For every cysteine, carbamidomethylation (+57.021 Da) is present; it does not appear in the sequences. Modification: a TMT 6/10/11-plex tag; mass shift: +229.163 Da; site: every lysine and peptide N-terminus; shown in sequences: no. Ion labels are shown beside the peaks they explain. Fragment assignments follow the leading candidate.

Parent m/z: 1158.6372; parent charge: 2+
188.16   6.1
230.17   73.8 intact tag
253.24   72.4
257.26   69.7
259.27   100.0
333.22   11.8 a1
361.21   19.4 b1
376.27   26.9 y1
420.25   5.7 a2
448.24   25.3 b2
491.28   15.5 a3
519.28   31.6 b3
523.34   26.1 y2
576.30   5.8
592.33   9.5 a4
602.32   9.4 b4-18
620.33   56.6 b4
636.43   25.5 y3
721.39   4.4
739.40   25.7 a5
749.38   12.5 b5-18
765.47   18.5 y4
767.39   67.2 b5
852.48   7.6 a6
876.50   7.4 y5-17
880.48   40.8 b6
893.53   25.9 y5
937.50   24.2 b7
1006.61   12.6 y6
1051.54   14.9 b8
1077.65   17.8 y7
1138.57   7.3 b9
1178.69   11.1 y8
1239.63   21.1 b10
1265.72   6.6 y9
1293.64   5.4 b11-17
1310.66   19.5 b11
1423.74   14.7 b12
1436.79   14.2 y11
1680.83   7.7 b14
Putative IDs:
1. MSATFIGNSTAIQELFK (tentative)
2. MSATFIGNSTAIQEIFK (tentative)
Leucine and isoleucine cannot be told apart here.

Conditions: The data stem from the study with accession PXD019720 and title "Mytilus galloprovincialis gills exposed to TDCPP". The material is from Mytilus galloprovincialis. Conditions of this sample: run type: fraction series; material: gills; mixed conditions: control, solvent control (acetone) and TDCPP 10 µg/L at 7 and 28 days; extract: high pH reversed-phase peptide fraction; fraction: fraction 7. The enzyme used for digestion was trypsin. Acquisition instrument: LTQ Orbitrap Elite.